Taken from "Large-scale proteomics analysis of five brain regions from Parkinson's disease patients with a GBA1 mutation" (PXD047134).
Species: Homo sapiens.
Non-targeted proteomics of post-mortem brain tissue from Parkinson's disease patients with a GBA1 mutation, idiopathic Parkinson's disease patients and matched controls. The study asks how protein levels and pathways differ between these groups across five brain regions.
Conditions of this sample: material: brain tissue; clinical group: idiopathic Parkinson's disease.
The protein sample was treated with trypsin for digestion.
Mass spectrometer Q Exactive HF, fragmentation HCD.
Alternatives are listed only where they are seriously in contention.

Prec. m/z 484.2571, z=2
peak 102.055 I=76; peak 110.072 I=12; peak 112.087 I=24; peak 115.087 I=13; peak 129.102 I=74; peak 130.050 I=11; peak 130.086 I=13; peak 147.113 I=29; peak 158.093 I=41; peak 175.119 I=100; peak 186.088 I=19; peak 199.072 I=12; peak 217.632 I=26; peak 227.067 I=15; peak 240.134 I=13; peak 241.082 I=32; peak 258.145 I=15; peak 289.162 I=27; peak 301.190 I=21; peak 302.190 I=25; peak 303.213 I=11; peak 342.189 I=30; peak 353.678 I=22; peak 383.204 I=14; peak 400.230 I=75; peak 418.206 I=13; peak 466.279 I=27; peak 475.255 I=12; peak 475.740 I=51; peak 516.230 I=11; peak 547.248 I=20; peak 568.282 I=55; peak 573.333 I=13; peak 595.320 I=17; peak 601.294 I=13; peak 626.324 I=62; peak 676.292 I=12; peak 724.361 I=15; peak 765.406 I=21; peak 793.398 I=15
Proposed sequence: NARPEPGAR
Assignment confidence: 0.95
Modifications: none; Calculated mass: 966.4995 Da; Precursor mass error: +0.1 ppm; Share of listed intensity explained: 54%; Bonds covered: 4 of 8; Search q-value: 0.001; Protein: Isoform 3 of Seipin (BSCL2, Q96G97-4); Residues: 50-58; Taxon: Homo sapiens; Order taken from the database: N1-A2, P4-E5, P6-A8
Annotated peaks:
y1 +R 175.12
y4 +PGA 400.23
y6 +PE 626.32
b2 +NA 186.09
b3 +R 342.19
b5 +PE 568.28
b8 +PGA 793.40
y4-NH3 383.20
y7-NH3 765.41
a2 158.09
precursor-H2O^2+ 475.26
precursor-NH3^2+ 475.74
E immonium 102.06
R-NH3 immonium 112.09
Probable co-eluting peptide: KEEEEEEEENR (3+, m/z 483.87): b2 258.15, y2 289.16, y3 418.21, b4 516.23, y4 547.25, y5 676.29